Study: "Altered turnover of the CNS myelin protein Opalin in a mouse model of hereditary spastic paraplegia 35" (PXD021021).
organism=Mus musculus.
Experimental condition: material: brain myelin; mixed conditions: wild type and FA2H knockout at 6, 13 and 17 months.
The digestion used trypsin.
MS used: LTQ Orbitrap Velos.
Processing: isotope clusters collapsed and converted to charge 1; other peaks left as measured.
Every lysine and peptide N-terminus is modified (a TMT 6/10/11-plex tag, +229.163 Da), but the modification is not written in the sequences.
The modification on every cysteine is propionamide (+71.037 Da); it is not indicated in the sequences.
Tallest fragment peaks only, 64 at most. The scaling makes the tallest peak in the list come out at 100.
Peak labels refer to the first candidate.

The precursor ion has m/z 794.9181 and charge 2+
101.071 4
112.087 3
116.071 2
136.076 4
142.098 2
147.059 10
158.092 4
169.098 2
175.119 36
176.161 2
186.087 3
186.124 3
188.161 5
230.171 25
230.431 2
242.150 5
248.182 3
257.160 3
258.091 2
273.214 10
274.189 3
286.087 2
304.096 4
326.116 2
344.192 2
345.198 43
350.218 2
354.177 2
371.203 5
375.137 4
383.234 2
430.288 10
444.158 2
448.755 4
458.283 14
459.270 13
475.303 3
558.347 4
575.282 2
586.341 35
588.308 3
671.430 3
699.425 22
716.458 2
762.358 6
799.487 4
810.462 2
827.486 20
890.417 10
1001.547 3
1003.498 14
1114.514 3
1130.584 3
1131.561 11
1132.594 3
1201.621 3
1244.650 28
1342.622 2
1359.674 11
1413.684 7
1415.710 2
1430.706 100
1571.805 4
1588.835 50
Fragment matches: 1588.835 [p], 345.198 [b1], 175.119 [y1], 586.341 [b3], 1244.650 [y10], 230.171 [intact tag], 699.425 [b4], 827.486 [b5], 458.283 [b2], 1003.498 [y8], 459.270 [y4], 1131.561 [y9], 890.417 [y7], 430.288 [a2], 762.358 [y6], 371.203 [y3-NH3], 242.150 [internal-LQ], 158.092 [y1-NH3], 304.096 [internal-CE], 558.347 [a3], 101.071 [immonium Q], 799.487 [a5], 375.137 [internal-CEA], 1130.584 [b7], 257.160 [y2-NH3], 1201.621 [b8], 588.308 [y5], 671.430 [a4], 274.189 [y2], 186.087 [internal-AN], 112.087 [immonium R-NH3], 810.462 [b5-NH3], 286.087 [internal-CE-H2O]
ID: DLQLQCEANVR [99%]
Modified residues: only the fixed ones
Calculated monoisotopic mass: 1587.8242 Da
Error: -1.6 ppm
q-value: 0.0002
Source protein: STE20-like serine/threonine-protein kinase (Slk, O54988)
Protein's organism: Mus musculus